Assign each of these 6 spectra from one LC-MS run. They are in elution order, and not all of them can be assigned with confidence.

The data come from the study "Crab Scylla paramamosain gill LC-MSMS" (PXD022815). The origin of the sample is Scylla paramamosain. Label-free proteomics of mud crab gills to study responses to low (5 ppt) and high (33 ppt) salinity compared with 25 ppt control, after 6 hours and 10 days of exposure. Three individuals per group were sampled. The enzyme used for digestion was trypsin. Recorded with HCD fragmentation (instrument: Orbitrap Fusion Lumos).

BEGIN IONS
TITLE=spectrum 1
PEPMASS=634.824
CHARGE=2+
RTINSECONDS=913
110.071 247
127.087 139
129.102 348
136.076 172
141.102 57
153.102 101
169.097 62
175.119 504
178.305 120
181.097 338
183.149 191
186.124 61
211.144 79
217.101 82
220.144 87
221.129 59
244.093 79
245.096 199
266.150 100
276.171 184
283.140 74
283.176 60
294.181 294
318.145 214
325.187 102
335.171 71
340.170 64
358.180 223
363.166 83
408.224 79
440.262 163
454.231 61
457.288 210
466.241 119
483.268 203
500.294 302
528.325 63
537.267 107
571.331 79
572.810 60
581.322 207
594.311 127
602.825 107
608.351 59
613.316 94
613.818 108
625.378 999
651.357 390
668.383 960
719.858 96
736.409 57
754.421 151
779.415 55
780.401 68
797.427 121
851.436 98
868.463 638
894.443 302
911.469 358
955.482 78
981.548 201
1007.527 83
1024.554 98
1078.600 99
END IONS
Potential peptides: {"M[+15.9949]PINEPAPGK[+43.0058]R": 0.80}
Fragment ions: 175.119 [y1] | 500.294 [y4] | 571.331 [y5] | 668.383 [y6] | 797.427 [y7] | 911.469 [y8] | 1024.554 [y9] | 245.096 [b2] | 358.180 [b3] | 483.268 [y4-NH3] | 651.357 [y6-NH3] | 779.415 [y7-H2O] | 780.401 [y7-NH3] | 894.443 [y8-NH3] | 1007.527 [y9-NH3] | 181.097 [b2-CH4SO] | 294.181 [b3-CH4SO] | 340.170 [b3-H2O] | 408.224 [b4-CH4SO] | 537.267 [b5-CH4SO] | 217.101 [a2] | 602.825 [precursor-CH4SO²⁺] | 266.150 [internal PAP] | 325.187 [internal PIN] | 454.231 [internal PINE]

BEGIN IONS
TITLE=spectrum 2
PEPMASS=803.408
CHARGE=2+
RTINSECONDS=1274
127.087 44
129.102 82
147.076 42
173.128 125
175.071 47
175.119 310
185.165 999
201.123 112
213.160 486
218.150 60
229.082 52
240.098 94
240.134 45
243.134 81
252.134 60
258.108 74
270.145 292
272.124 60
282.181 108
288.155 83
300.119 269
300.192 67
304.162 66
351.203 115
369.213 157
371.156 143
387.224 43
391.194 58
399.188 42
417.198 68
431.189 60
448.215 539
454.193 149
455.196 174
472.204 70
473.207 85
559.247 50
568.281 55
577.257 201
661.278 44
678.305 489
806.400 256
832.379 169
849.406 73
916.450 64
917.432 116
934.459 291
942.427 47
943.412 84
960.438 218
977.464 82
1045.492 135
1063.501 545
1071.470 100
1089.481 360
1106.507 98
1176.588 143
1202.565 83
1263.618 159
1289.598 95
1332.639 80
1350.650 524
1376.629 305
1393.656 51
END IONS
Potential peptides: {"VISSIEQK[+43.0058]TEGSER": 0.35}
Fragment ions: 175.119 [y1] | 304.162 [y2] | 391.194 [y3] | 448.215 [y4] | 577.257 [y5] | 678.305 [y6] | 849.406 [y7] | 977.464 [y8] | 1106.507 [y9] | 1393.656 [y12] | 213.160 [b2] | 300.192 [b3] | 387.224 [b4] | 431.189 [y4-NH3] | 559.247 [y5-H2O] | 661.278 [y6-NH3] | 832.379 [y7-NH3] | 960.438 [y8-NH3] | 1089.481 [y9-NH3] | 1202.565 [y10-NH3] | 1289.598 [y11-NH3] | 1376.629 [y12-NH3] | 282.181 [b3-H2O] | 369.213 [b4-H2O] | 185.165 [a2] | 147.076 [internal SS-CO] | 173.128 [internal IS-CO] | 175.071 [internal SS] | 201.123 [internal IS] | 240.098 [internal EQ-H2O] | 243.134 [internal IE] | 258.108 [internal EQ] | 270.145 [internal ISS-H2O] | 288.155 [internal ISS] | 417.198 [internal SSIE]

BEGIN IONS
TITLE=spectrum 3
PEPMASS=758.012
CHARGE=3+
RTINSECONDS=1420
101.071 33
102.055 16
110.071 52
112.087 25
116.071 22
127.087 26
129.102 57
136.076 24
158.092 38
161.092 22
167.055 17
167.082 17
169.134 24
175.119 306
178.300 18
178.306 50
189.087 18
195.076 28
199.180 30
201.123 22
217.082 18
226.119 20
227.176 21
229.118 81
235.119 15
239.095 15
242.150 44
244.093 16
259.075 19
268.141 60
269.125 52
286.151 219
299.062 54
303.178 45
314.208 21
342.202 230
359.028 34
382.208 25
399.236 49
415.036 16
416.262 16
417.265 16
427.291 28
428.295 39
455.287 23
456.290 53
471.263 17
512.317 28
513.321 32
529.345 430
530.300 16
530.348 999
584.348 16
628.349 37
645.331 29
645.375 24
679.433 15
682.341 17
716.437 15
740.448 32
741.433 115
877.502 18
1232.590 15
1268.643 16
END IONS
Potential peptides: {"QM[+15.9949]EQDC[+57.0215]PVSESSPHIANIGR at M+1": 0.45}
Fragment ions: 175.119 [y1] | 530.300 [y5] | 877.502 [y8] | 158.092 [y1-NH3] | 382.208 [y7-NH3²⁺] | 259.075 [b2-NH3] | 101.071 [a1] | 102.055 [E immonium] | 110.071 [H immonium] | 112.087 [R-NH3 immonium]

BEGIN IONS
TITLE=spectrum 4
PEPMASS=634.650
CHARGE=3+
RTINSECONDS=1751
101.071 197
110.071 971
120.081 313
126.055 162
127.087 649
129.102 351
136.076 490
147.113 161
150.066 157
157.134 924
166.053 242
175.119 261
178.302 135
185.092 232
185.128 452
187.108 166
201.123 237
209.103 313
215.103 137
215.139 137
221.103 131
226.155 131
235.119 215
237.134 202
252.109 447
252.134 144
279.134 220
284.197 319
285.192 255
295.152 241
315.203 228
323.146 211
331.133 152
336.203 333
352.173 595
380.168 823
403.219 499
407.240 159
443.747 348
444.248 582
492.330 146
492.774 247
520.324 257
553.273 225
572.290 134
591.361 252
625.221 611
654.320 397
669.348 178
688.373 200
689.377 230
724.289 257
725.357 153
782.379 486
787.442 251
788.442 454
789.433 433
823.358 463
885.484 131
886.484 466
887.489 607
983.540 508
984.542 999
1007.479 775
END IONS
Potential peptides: {"AIVVHAGEDDLGAGGHPSSL": 0.90}
Bond coverage: 9 of 19 | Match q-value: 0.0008 | Taxon: Scylla paramamosain
Fragment ions: 403.219 [y4] | 654.320 [y7] | 725.357 [y8] | 782.379 [y9] | 185.128 [b2] | 284.197 [b3] | 520.324 [b5] | 591.361 [b6] | 1007.479 [b10] | 201.123 [y2-H2O] | 157.134 [a2] | 492.330 [a5] | 252.109 [internal GGH] | 323.146 [internal AGGH] | 336.203 [internal VVH] | 407.240 [internal VVHA] | 110.071 [H immonium]

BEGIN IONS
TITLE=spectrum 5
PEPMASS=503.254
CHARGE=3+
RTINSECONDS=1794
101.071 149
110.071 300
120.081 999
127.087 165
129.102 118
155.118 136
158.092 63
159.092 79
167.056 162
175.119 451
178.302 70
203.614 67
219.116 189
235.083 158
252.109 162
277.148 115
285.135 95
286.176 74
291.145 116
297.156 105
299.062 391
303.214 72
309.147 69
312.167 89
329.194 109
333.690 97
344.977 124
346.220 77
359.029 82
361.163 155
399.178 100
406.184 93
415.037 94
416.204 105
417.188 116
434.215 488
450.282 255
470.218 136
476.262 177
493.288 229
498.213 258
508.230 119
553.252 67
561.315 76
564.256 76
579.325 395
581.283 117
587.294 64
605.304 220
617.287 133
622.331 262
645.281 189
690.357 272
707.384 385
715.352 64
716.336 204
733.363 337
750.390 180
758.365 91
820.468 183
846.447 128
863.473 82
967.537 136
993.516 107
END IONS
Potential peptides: {"M[+15.9949]VNHFLQEFK[+43.0058]R": 0.90}
Bond coverage: 7 of 10 | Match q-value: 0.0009
Fragment ions: 175.119 [y1] | 346.220 [y2] | 493.288 [y3] | 622.331 [y4] | 750.390 [y5] | 863.473 [y6] | 498.213 [b4] | 645.281 [b5] | 758.365 [b6] | 158.092 [y1-NH3] | 329.194 [y2-NH3] | 476.262 [y3-NH3] | 605.304 [y4-NH3] | 733.363 [y5-NH3] | 846.447 [y6-NH3] | 993.516 [y7-NH3] | 297.156 [b3-CH4SO] | 434.215 [b4-CH4SO] | 581.283 [b5-CH4SO] | 219.116 [a2] | 470.218 [a4] | 617.287 [a5] | 252.109 [internal NH] | 285.135 [internal HF] | 399.178 [internal NHF] | 101.071 [Q immonium] | 110.071 [H immonium] | 120.081 [F immonium]

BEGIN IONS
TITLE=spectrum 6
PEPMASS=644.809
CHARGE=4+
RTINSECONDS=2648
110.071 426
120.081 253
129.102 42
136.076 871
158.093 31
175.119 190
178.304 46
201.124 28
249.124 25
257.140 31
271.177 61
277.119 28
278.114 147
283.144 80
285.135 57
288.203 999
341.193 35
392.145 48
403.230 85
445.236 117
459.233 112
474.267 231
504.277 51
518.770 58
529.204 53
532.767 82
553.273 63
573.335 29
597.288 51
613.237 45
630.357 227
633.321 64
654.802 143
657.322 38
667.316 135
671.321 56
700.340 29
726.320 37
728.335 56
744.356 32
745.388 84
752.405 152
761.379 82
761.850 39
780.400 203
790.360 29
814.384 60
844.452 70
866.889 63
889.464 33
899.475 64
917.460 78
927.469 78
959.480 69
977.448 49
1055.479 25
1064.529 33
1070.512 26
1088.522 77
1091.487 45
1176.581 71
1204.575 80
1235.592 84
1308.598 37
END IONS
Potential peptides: {"GGYFPSRPDNIHFEDVDGVADIR": 0.99}
Bond coverage: 15 of 22 | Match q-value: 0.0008 | Taxon: Scylla paramamosain
Fragment ions: 175.119 [y1] | 288.203 [y2] | 403.230 [y3] | 474.267 [y4] | 573.335 [y5] | 630.357 [y6] | 745.388 [y7] | 844.452 [y8] | 959.480 [y9] | 1088.522 [y10] | 1235.592 [y11] | 278.114 [b3] | 977.448 [b9] | 1091.487 [b10] | 1204.575 [b11] | 671.321 [b12²⁺] | 866.889 [b15²⁺] | 158.093 [y1-NH3] | 271.177 [y2-NH3] | 1070.512 [y10-H2O] | 1176.581 [a11] | 249.124 [internal FE-CO] | 257.140 [internal HF-CO] | 277.119 [internal FE] | 285.135 [internal HF] | 341.193 [internal PSR] | 392.145 [internal FED] | 529.204 [internal HFED] | 553.273 [internal PSRPD] | 667.316 [internal PSRPDN] | 110.071 [H immonium] | 120.081 [F immonium] | 136.076 [Y immonium]